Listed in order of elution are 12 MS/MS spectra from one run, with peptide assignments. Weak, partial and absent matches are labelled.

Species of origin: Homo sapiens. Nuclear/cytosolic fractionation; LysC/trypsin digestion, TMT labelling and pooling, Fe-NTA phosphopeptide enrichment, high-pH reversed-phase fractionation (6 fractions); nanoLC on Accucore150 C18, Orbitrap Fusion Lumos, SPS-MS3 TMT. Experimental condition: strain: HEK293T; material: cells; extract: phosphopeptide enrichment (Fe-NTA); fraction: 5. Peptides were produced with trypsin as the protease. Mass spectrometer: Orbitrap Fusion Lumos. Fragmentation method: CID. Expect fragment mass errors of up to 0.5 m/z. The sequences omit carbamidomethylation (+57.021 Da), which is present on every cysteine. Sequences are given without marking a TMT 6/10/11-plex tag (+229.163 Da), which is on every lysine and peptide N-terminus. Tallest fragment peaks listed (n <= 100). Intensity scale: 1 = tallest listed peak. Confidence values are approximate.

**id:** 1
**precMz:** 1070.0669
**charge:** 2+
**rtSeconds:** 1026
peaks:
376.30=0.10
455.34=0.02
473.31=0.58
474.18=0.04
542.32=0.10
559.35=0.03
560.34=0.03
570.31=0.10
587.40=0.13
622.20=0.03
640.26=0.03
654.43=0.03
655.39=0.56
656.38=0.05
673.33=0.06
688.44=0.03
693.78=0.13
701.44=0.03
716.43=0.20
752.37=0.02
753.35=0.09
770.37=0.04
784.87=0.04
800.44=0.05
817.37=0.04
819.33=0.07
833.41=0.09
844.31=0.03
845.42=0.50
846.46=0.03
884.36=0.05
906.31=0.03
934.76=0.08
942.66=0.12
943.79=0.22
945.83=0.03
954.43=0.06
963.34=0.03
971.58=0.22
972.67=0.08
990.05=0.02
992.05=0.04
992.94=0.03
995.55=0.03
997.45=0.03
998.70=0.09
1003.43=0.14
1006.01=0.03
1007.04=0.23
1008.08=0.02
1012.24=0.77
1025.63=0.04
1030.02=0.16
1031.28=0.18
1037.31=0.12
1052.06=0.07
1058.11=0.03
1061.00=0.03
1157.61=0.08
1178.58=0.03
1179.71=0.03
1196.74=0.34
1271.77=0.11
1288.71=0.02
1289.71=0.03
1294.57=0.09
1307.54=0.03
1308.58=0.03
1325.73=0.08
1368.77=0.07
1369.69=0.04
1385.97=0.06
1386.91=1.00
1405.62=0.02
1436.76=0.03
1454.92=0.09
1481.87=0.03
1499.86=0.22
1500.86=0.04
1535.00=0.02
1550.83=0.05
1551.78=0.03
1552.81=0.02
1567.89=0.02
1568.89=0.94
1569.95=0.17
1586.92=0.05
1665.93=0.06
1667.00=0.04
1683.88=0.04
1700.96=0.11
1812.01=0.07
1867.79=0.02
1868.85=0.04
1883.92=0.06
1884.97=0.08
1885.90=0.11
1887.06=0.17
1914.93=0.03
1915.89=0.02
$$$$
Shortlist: {"KEEPSQNDIS(+79.97)PK": "99%"}
Annotated peaks:
376.30 → y1
473.31 → y2
640.26 → y3
753.35 → y4
1294.57 → y9
587.40 → b1
716.43 → b2
845.42 → b3
942.66 → b4
1157.61 → b6
1271.77 → b7
1386.91 → b8
1499.86 → b9
455.34 → y2-18
542.32 → y3-98
655.39 → y4-98
770.37 → y5-98
1179.71 → y8-18
1196.74 → y9-98
1325.73 → y10-98
1405.62 → y10-18
1454.92 → y11-98
1368.77 → b8-18
1481.87 → b9-18
1568.89 → b10-98
1665.93 → b11-98
833.41 → b11-98^2
559.35 → a1
688.44 → a2
474.18 → y2 isotope
656.38 → y4-98 isotope
846.46 → b3 isotope
1500.86 → b9 isotope
1569.95 → b10-98 isotope

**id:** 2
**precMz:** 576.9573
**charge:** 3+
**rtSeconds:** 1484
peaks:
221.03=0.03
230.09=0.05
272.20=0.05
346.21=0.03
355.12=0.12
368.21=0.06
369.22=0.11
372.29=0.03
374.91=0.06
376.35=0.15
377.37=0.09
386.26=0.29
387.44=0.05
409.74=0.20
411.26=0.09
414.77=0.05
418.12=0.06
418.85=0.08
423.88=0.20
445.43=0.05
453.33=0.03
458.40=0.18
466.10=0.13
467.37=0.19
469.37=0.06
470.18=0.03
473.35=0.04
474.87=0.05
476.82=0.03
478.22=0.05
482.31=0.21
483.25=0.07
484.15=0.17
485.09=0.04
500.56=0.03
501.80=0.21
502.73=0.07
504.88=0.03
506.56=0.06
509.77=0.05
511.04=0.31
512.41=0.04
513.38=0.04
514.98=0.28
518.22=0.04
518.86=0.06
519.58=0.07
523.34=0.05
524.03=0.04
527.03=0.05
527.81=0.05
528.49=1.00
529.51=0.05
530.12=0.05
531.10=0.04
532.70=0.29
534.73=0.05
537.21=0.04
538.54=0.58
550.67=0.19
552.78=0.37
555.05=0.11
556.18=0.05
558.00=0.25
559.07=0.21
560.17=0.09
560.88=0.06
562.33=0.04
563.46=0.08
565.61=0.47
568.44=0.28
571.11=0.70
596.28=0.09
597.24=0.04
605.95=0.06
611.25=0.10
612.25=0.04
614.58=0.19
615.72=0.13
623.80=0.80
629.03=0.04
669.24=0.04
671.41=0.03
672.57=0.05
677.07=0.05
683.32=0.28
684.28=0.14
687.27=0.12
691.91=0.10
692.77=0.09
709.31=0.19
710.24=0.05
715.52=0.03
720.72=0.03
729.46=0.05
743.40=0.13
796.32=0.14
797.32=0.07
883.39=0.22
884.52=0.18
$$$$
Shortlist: {"SS(+79.97)PQHSLSNPLPR": "80%", "S(+79.97)SPQHSLSNPLPR": "15%"}
Annotated peaks (first sequence):
272.20 → y2
482.31 → y4
596.28 → y5
683.32 → y6
796.32 → y7
883.39 → y8
511.04 → y9^2
484.15 → b2
709.31 → b4
423.88 → b5^2
467.37 → b6^2
386.26 → b2-98
611.25 → b4-98
458.40 → b6-18^2
474.87 → b7-98^2
518.22 → b8-98^2
623.80 → y11^2 or b10-98^2
571.11 → precursor-18^3
387.44 → b2-98 isotope
485.09 → b2 isotope
597.24 → y5 isotope
612.25 → b4-98 isotope
684.28 → y6 isotope
710.24 → b4 isotope
797.32 → y7 isotope

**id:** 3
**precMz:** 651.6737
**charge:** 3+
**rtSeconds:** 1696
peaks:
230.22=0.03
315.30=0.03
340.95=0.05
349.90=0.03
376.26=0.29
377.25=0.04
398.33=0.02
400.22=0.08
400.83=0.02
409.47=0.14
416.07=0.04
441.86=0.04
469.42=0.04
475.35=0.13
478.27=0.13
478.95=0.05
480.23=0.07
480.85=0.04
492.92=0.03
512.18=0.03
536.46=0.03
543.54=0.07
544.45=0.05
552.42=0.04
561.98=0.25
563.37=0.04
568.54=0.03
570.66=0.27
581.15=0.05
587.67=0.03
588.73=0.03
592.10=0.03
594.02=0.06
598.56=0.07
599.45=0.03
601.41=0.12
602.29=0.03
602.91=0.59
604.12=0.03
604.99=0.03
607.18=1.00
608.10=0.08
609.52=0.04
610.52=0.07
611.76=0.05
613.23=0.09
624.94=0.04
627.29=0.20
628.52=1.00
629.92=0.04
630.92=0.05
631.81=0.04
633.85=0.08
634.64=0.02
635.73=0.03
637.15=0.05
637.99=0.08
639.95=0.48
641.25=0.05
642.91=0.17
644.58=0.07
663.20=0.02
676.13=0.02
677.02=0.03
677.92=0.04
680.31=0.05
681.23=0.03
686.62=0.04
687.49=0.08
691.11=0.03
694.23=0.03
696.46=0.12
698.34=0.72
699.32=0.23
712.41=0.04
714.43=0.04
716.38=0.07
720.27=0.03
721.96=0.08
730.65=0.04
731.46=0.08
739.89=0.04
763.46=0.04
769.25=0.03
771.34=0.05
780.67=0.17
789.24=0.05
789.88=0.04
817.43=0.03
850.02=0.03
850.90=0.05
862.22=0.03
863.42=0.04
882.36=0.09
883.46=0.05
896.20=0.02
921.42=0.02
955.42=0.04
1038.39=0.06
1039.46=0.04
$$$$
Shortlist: {"GGPASVPSSS(+79.97)PGTSVK": "90%", "GGPASVPSS(+79.97)SPGTSVK": "10%"}
Annotated peaks (first sequence):
376.26 → y1
475.35 → y2
817.43 → y6
409.47 → y6^2
628.52 → y10^2
512.18 → b4
698.34 → b6
882.36 → b8
696.46 → b13^2
570.66 → y9-18^2
687.49 → b13-18^2
377.25 → y1 isotope
699.32 → b6 isotope
883.46 → b8 isotope

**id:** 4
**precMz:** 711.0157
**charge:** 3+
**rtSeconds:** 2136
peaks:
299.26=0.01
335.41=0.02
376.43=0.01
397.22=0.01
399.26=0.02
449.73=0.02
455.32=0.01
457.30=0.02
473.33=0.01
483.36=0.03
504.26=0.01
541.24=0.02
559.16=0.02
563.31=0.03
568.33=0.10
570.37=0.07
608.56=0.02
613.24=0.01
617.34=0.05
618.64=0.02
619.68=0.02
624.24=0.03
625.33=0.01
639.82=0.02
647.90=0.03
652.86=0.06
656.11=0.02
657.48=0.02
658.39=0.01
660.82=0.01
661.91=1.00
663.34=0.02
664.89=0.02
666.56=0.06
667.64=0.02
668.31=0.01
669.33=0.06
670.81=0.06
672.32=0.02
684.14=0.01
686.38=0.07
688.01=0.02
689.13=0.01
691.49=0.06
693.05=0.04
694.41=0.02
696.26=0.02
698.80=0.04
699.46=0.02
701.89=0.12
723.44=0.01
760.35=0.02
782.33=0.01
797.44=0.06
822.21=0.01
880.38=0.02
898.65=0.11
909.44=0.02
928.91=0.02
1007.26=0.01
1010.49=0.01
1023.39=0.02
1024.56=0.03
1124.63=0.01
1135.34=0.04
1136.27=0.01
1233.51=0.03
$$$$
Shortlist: {"NILVQTPESES(+79.97)PQSHR": "85%", "NILVQTPES(+79.97)ESPQSHR": "10%", "NILVQTPESESPQS(+79.97)HR": "5%"}
Annotated peaks (first sequence):
624.24 → y5
1233.51 → y10
617.34 → y10^2
570.37 → b3
669.33 → b4
797.44 → b5
898.65 → b6
670.81 → b10^2
1135.34 → y10-98
568.33 → y10-98^2
618.64 → y11-98^2
661.91 → b10-18^2
625.33 → y5 isotope

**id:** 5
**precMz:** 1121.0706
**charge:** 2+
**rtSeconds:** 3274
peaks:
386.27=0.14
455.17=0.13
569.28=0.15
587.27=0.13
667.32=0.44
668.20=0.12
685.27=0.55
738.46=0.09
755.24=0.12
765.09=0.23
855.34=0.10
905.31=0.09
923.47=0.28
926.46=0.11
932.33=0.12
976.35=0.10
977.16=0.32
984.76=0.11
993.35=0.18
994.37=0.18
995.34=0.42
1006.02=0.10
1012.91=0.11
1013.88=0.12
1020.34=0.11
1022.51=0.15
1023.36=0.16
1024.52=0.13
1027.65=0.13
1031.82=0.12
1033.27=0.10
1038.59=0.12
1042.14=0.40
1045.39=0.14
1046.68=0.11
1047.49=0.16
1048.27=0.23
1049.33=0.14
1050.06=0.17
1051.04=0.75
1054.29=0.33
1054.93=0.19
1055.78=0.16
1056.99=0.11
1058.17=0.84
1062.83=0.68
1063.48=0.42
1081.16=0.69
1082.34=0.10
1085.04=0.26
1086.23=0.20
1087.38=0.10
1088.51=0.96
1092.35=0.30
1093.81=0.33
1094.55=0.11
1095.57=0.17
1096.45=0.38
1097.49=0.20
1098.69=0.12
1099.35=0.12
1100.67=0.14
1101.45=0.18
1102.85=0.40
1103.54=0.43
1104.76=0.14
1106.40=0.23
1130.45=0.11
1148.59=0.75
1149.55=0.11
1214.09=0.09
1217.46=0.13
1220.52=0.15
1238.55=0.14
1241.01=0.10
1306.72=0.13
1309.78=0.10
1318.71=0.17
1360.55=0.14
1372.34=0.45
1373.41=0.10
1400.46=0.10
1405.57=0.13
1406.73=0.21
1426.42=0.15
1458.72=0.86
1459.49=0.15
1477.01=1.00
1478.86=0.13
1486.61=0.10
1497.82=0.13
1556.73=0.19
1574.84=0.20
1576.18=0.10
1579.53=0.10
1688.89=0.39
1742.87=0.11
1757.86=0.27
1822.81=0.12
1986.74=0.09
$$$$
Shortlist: {"RS(+79.97)PDAVASPGAPAPAPAPFR": "55%", "RSPDAVAS(+79.97)PGAPAPAPAPFR": "45%"}
Annotated peaks (first sequence):
587.27 → y5
755.24 → y7
923.47 → y9
994.37 → y10
1148.59 → y12
1306.72 → y14
1477.01 → y16
1688.89 → y18
386.27 → b1
1093.81 → b8
1318.71 → b11
1486.61 → b13
1822.81 → b17
569.28 → y5-18
1574.84 → y17-17
1757.86 → y19-98
455.17 → b2-98
667.32 → b4-98
738.46 → b5-98
1556.73 → b15-98
668.20 → b4-98 isotope

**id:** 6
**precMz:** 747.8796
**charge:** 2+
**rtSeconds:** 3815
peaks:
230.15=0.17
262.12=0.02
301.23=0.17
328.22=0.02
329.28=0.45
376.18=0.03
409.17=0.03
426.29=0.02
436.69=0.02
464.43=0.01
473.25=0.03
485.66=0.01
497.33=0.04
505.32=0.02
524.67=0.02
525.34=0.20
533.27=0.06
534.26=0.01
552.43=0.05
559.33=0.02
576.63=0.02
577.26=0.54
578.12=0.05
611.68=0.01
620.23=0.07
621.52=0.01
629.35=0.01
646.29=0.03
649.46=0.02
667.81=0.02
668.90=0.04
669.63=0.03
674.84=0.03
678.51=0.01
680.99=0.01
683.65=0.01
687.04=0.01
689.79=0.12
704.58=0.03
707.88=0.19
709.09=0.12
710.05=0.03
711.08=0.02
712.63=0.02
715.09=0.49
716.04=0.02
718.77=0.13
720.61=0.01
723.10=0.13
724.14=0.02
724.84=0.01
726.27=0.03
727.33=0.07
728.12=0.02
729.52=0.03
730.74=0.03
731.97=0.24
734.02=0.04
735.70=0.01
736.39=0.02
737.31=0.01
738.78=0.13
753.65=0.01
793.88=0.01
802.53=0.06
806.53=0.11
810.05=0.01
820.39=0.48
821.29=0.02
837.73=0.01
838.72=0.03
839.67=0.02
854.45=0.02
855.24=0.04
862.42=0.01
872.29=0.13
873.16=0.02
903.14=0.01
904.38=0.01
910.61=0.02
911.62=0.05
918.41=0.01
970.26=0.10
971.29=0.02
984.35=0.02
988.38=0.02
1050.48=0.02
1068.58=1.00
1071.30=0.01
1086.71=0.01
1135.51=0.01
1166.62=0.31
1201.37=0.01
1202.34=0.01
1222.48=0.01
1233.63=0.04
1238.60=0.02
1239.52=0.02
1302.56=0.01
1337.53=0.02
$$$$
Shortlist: {"VPVPES(+79.97)PAFSR": "99%"}
Annotated peaks:
409.17 → y3
577.26 → y5
970.26 → y8
1166.62 → y10
329.28 → b1
426.29 → b2
525.34 → b3
1233.63 → b9
646.29 → y6-98
726.27 → y6-18
727.33 → y6-17
855.24 → y7-18
872.29 → y8-98
436.69 → y8-98^2
1068.58 → y10-98
820.39 → b6-98
301.23 → a1
497.33 → a3
738.78 → precursor-18^2
578.12 → y5 isotope
821.29 → b6-98 isotope
873.16 → y8-98 isotope

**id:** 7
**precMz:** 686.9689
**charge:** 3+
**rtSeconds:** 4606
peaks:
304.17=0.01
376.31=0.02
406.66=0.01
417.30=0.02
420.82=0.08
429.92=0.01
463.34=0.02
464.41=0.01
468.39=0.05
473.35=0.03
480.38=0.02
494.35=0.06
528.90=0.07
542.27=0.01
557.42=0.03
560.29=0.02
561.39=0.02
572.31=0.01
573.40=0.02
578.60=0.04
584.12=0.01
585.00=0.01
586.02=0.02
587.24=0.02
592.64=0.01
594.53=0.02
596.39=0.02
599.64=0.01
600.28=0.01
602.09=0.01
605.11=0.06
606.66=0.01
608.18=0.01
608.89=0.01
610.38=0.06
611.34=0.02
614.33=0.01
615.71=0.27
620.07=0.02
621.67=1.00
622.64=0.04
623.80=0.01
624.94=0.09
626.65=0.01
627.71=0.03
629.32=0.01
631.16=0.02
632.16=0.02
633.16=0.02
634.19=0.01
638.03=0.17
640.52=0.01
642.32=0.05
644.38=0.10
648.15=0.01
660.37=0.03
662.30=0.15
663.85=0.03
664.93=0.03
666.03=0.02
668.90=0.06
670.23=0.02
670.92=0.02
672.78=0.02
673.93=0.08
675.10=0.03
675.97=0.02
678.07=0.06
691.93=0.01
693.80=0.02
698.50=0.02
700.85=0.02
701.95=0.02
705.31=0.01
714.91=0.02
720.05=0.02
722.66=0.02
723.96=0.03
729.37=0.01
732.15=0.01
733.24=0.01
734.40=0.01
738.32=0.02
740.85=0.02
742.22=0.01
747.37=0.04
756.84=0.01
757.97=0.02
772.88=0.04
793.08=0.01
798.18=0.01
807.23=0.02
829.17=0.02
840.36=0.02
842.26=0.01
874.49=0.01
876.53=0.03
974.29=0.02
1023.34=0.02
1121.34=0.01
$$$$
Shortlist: {"THFPQFS(+79.97)YSAS(+79.97)IRE": "50%", "THFPQFS(+79.97)YS(+79.97)ASIRE": "40%"}
Annotated peaks (first sequence):
417.30 → y3
468.39 → b2
638.03 → b13^3
557.42 → y5-98
644.38 → y6-98
561.39 → y9-98^2
673.93 → y11-98^2
747.37 → y12-98^2
528.90 → b7-98^2
772.88 → b11-98^2

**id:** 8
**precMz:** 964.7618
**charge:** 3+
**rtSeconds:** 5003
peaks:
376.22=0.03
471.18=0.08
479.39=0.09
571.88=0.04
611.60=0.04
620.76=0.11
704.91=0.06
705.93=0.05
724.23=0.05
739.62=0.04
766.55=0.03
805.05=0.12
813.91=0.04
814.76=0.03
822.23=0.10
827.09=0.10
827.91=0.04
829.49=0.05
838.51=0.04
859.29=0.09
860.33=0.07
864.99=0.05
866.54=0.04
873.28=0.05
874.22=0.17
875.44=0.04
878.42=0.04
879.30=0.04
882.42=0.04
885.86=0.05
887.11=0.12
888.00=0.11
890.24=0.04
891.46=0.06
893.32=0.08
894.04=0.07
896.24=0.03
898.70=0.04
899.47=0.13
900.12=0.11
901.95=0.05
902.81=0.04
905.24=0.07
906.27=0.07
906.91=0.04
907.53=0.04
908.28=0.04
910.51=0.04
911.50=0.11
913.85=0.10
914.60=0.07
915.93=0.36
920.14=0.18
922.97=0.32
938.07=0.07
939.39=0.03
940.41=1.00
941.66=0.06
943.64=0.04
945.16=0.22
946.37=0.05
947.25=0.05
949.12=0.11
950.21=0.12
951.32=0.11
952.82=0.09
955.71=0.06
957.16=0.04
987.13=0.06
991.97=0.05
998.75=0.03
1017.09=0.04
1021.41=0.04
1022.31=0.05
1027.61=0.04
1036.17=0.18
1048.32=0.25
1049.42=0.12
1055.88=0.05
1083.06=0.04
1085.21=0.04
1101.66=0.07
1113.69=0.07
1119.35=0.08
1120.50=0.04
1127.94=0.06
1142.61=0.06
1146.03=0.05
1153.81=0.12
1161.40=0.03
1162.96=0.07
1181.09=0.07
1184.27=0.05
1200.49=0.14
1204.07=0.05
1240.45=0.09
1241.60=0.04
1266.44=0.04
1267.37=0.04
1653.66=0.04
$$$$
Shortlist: {"SRSAMDS(+79.97)PVPASMFAPEPSS(+79.97)PGAAR": "60%", "SRS(+79.97)AMDSPVPASMFAPEPSS(+79.97)PGAAR": "20%", "S(+79.97)RSAMDSPVPASMFAPEPSS(+79.97)PGAAR": "10%", "SRSAMDS(+79.97)PVPASMFAPEPS(+79.97)SPGAAR": "5%"}
Annotated peaks (first sequence):
471.18 → y5
822.23 → y8
1048.32 → y10
1119.35 → y11
1266.44 → y12
827.09 → y16^2
1240.45 → b9
813.91 → b13^2
887.11 → b14^2
922.97 → b15^2
1036.17 → b17^2
1127.94 → b19^2
724.23 → y8-98
950.21 → y10-98
1021.41 → y11-98
1653.66 → y17-98
915.93 → y18-18^2
1017.09 → y20-98^2
1161.40 → y23-98^2
1142.61 → b9-98
838.51 → b14-98^2
874.22 → b15-98^2
913.85 → b15-18^2
987.13 → b17-98^2
620.76 → b9^2 or b10-98^2
805.05 → b13-18^2 or y8-17
859.29 → b6-18 or y24^3
1049.42 → y10 isotope
1120.50 → y11 isotope
1241.60 → b9 isotope
1267.37 → y12 isotope

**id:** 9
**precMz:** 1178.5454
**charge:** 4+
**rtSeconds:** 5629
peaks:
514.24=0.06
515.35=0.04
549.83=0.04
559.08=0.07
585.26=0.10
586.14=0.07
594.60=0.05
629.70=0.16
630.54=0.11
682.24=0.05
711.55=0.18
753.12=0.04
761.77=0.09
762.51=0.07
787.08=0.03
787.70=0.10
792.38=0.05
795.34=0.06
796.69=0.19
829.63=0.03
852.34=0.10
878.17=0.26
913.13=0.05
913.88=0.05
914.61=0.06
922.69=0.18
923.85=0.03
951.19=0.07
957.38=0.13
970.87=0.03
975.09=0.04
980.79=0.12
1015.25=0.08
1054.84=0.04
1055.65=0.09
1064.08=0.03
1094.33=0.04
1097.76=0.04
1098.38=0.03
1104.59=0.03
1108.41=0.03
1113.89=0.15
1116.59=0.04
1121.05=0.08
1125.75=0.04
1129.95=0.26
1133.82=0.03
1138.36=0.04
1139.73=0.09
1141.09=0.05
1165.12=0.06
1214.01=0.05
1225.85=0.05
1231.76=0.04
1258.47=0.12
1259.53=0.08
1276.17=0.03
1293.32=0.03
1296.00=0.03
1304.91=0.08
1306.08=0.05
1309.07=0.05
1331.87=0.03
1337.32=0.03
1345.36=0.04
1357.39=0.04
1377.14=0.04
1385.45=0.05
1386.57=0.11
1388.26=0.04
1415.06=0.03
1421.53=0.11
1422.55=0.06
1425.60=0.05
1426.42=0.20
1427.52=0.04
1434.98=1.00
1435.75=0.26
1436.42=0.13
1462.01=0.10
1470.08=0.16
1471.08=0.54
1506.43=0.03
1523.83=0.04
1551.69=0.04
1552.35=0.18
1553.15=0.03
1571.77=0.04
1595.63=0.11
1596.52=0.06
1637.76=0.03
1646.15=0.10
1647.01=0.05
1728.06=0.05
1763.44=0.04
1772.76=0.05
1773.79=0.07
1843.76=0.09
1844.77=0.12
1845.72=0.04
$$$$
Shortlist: {"SSYDLGYTAAYTSYAPYGTSSS(+79.97)PANNEPEKEDLEPEIR": "65%", "SSYDLGYTAAYTSYAPYGTSS(+79.97)SPANNEPEKEDLEPEIR": "10%", "SSYDLGYTAAYTSYAPYGTS(+79.97)SSPANNEPEKEDLEPEIR": "10%", "SSYDLGYTAAYTSYAPY(+79.97)GTSSSPANNEPEKEDLEPEIR": "10%"}
Annotated peaks (first sequence):
514.24 → y4
1276.17 → y20^2
1434.98 → y23^2
1470.08 → y24^2
980.79 → y24^3
1551.69 → y25^2
1595.63 → y26^2
1646.15 → y27^2
682.24 → b4
795.34 → b5
852.34 → b6
1015.25 → b7
1116.59 → b8
1258.47 → b10
711.55 → b11^2
1772.76 → b14
1843.76 → b15
922.69 → b15^2
1386.57 → y22^2 or b24^2
1421.53 → b11 or y24-98^2
1259.53 → b10 isotope
1844.77 → b15 isotope

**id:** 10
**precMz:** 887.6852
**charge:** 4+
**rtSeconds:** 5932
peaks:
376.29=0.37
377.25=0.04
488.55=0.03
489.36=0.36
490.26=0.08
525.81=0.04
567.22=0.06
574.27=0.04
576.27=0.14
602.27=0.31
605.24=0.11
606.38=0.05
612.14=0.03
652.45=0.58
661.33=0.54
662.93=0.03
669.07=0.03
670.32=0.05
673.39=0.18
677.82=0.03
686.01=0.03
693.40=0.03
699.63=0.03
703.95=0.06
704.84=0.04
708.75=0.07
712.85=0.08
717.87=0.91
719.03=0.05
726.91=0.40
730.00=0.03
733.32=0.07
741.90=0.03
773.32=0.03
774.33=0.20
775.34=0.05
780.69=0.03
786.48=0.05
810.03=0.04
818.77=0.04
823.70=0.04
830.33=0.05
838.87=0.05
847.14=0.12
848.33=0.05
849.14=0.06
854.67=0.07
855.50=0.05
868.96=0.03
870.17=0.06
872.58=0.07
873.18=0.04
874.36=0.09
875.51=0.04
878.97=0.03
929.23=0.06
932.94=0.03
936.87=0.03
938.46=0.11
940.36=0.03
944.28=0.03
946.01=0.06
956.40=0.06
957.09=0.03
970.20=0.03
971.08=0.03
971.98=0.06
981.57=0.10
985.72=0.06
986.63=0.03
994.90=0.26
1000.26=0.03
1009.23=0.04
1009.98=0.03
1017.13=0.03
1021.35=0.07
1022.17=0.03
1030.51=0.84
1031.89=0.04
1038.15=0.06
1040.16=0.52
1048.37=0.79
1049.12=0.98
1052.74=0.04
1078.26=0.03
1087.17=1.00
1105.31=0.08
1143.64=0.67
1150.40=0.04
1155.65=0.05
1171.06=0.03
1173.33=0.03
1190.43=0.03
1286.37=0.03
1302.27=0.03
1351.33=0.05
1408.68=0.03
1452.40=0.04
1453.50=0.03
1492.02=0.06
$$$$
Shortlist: {"HSSGEQDT(+79.97)STLPSPPLLTTVEDVNQDNK": "45%", "HSS(+79.97)GEQDTSTLPSPPLLTTVEDVNQDNK": "20%", "HS(+79.97)SGEQDTSTLPSPPLLTTVEDVNQDNK": "20%", "HSSGEQDTS(+79.97)TLPSPPLLTTVEDVNQDNK": "10%"}
Annotated peaks (first sequence):
376.29 → y1
605.24 → y3
733.32 → y4
847.14 → y5
1048.37 → y17^2
1155.65 → y19^2
576.27 → b8^2
1452.40 → b11
726.91 → b11^2
677.82 → b11-98^2
1030.51 → b18-98^2
1302.27 → b23-98^2
377.25 → y1 isotope
606.38 → y3 isotope
848.33 → y5 isotope
1453.50 → b11 isotope

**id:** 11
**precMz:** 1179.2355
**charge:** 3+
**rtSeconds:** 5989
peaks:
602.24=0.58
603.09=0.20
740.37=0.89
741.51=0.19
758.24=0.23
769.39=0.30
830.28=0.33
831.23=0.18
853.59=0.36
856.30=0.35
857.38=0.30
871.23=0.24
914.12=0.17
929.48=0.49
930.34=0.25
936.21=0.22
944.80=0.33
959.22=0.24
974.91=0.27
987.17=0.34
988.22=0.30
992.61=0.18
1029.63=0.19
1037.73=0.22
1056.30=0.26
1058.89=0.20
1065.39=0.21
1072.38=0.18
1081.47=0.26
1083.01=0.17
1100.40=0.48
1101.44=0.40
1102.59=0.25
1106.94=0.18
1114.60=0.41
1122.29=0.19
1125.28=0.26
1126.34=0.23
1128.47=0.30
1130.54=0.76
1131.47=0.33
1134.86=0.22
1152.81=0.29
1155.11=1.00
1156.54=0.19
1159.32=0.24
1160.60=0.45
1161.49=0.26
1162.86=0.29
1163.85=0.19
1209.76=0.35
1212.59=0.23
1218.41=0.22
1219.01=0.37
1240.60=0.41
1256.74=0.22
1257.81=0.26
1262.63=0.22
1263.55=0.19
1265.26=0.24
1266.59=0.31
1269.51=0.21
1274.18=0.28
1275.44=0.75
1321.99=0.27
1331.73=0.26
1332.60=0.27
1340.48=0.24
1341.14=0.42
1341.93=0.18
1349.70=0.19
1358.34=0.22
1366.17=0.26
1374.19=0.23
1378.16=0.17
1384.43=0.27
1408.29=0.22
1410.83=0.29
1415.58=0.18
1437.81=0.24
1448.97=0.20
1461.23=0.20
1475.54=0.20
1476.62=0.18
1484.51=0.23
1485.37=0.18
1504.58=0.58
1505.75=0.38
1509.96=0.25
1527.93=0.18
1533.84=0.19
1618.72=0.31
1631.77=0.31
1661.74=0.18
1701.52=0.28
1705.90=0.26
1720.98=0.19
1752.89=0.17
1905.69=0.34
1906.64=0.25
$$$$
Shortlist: {"EGISDVVEGM(+15.99)ELNSSITSQDVLMSS(+79.97)PEK": "95%"}
Annotated peaks:
602.24 → y3
769.39 → y4
856.30 → y5
987.17 → y6
1100.40 → y7
959.22 → y15^2
830.28 → b6
929.48 → b7
1262.63 → b10
1618.72 → b13
853.59 → b14^2
1905.69 → b16
1219.01 → b21^2
1275.44 → b22^2
1341.14 → b23^2
1384.43 → b24^2
758.24 → y5-98
1209.76 → b21-18^2
1331.73 → b23-18^2
1504.58 → b12 or y25^2
603.09 → y3 isotope
831.23 → b6 isotope
930.34 → b7 isotope
1101.44 → y7 isotope
1263.55 → b10 isotope
1906.64 → b16 isotope

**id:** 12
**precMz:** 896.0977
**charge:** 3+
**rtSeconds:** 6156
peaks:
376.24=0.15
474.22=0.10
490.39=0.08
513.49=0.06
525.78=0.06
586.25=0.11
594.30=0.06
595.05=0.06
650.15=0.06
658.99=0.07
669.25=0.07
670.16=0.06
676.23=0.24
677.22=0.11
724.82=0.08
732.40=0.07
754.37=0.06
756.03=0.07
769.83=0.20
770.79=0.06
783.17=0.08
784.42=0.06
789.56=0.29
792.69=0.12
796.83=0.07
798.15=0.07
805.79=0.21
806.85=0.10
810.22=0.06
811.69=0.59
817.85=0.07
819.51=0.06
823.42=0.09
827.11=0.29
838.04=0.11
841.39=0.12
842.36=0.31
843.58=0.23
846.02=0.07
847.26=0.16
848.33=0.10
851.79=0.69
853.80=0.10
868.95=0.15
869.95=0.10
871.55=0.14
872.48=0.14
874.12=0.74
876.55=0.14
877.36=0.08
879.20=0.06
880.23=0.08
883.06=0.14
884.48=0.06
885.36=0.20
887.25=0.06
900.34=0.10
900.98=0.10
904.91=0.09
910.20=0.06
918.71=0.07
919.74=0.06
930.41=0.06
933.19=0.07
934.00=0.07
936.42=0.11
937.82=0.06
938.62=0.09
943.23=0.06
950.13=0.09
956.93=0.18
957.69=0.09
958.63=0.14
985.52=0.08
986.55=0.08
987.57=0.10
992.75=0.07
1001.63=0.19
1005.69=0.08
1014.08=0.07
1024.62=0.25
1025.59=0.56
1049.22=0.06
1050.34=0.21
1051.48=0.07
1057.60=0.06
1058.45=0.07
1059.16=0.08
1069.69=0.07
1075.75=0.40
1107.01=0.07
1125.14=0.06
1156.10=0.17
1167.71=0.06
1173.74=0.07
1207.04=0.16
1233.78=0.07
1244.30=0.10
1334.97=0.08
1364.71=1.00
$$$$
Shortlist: {"EDVSIS(+79.97)PGEFEHNFLGENK": "85%", "EDVS(+79.97)ISPGEFEHNFLGENK": "15%"}
Annotated peaks (first sequence):
376.24 → y1
490.39 → y2
676.23 → y4
789.56 → y5
936.42 → y6
658.99 → y9^2
796.83 → y11^2
874.12 → y13^2
1014.08 → y15^2
1057.60 → y16^2
474.22 → b2
842.36 → b6-98
769.83 → b12-98^2
827.11 → b13-98^2
900.34 → b14-98^2
956.93 → b15-98^2
985.52 → b16-98^2
1025.59 → b16-18^2
1050.34 → y7 or b17-98^2
677.22 → y4 isotope